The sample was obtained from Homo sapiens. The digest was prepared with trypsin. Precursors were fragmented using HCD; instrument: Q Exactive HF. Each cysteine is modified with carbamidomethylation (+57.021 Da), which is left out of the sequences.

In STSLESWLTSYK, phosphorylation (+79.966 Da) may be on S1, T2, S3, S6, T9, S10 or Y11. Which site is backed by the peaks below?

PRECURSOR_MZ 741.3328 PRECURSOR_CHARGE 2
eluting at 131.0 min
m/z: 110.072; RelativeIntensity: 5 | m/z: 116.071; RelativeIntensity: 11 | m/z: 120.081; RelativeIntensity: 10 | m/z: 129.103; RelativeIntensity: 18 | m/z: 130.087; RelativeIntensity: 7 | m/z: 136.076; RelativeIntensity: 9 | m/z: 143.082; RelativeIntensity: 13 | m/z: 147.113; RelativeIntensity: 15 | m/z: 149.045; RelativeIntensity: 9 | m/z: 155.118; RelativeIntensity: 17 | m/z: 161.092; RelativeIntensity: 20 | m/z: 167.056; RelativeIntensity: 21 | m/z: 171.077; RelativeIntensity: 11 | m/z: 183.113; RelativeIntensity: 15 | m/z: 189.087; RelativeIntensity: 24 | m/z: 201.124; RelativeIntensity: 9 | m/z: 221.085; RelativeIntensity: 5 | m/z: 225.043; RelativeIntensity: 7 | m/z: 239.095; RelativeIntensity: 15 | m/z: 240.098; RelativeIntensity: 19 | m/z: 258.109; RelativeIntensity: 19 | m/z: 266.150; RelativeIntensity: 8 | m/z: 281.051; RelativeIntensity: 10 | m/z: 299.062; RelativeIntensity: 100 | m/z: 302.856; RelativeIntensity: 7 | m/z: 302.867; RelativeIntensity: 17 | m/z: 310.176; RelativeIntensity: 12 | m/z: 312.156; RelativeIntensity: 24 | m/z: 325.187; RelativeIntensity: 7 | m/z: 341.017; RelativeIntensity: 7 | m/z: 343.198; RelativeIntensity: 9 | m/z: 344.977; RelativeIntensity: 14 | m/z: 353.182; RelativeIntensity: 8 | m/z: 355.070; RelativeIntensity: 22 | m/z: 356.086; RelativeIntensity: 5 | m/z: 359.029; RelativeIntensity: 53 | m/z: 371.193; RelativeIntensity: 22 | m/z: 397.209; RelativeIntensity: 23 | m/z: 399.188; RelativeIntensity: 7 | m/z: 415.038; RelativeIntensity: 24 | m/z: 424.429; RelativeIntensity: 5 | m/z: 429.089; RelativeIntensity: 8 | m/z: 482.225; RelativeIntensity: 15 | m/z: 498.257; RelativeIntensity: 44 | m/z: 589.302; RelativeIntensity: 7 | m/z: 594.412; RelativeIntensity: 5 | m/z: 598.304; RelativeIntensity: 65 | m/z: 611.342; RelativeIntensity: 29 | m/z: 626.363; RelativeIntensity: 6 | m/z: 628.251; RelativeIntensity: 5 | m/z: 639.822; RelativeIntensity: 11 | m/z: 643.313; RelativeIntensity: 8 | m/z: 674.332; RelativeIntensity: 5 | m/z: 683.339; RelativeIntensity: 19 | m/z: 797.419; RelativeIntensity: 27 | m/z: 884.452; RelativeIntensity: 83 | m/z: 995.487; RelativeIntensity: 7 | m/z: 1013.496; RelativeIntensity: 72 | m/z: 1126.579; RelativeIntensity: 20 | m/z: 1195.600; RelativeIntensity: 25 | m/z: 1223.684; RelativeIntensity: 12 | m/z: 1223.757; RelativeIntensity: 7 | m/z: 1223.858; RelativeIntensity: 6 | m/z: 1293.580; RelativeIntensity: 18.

Modification at S3 explains b2+ at 189.087 and y10+ at 1293.580; modification at T2 does not. Judged by b2+ at 189.087 and y10+ at 1293.580, the fit is to S3 and not to S1. The modification must be on S3, not on S6, to fit y7+ at 884.452, y8+ at 1013.496 and y9+ at 1126.579. Modification site S3, peptide STS(ph)LESWLTSYK.

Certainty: high, 99%
Annotated peaks: y1-H2O+ 129.103, y1-NH3+ 130.087, Imm-Y 136.076, y1+ 147.113, a2+ 161.092, b2-H2O+ 171.077, b2+ 189.087, b3-H3PO4+ 258.109, y2+ 310.176, b3+ 356.086, b4-H3PO4+ 371.193, y3+ 397.209, y4+ 498.257, y10-H3PO4++ 598.304, y5+ 611.342, y6+ 797.419, y7+ 884.452, y8-H2O+ 995.487, y8+ 1013.496, y9+ 1126.579, y10-H3PO4+ 1195.600, y10+ 1293.580